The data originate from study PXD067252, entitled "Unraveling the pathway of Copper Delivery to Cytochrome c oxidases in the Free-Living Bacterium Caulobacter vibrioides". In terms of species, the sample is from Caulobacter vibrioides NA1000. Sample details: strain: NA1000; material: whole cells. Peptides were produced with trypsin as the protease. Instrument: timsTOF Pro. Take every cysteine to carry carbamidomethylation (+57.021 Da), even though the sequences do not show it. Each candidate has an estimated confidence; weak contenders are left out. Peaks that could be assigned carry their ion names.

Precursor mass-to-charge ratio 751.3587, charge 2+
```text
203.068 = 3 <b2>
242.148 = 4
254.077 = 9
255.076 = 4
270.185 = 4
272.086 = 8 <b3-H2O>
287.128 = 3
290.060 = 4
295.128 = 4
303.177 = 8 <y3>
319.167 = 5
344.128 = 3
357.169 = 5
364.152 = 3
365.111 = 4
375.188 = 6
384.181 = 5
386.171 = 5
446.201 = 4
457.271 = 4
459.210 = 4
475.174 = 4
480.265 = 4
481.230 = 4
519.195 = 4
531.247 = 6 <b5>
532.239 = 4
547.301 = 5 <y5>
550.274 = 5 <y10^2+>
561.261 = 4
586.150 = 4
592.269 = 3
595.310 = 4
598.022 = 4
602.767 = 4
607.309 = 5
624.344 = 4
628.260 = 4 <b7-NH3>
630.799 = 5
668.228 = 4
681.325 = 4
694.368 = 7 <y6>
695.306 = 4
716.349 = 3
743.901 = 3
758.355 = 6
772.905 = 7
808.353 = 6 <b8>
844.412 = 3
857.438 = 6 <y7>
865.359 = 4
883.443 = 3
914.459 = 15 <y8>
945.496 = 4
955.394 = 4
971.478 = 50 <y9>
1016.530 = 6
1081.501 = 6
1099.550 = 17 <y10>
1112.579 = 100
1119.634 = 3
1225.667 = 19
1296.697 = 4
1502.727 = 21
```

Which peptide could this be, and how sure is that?
N[Deamidated]SSLQGGYFMIGAR (probable)